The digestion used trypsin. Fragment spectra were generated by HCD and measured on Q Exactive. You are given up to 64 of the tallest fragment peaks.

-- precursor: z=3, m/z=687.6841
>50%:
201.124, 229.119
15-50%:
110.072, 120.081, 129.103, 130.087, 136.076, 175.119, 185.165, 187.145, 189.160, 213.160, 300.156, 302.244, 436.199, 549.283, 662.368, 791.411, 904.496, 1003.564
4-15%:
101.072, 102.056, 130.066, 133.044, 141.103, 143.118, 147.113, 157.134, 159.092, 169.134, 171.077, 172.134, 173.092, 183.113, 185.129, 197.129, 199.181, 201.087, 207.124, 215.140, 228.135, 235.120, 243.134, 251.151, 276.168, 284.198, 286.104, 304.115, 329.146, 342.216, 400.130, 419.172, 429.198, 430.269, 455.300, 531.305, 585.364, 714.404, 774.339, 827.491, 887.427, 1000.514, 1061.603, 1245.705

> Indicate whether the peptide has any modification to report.
Yes, it carries carbamidomethylation on C6, a diglycine remnant of ubiquitin on K8 and carbamidomethylation on C14.

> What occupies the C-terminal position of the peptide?
That is arginine (R).

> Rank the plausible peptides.
1. DLAEQC[Carbamidomethyl]VK[GG]VLELIC[Carbamidomethyl]TR (confidence 90%)

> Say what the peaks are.
- immonium Q, 101.072
- immonium E, 102.056
- immonium C(cam), 133.044
- int. LA-28, 157.134
- int. AE-28, 173.092
- y_1, 175.119
- int. LA, 185.129
- int. VL-28, 185.165
- int. AE, 201.087
- a_2, 201.124
- int. VL, 213.160
- int. LE-28, 215.140
- b_2, 229.119
- int. LE, 243.134
- y_2, 276.168
- b_3, 300.156
- int. AEQ, 329.146
- int. VK[GG], 342.216
- y_3-17, 419.172
- b_4, 429.198
- y_3, 436.199
- int. K[GG]VL, 455.300
- y_4, 549.283
- y_5, 662.368
- y_6, 791.411
- y_7, 904.496
- y_8, 1003.564
- y_9, 1245.705

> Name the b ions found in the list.
b2, b3 and b4.

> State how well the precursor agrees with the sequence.
-4.4 ppm, based on a calculated m/z of 687.6871.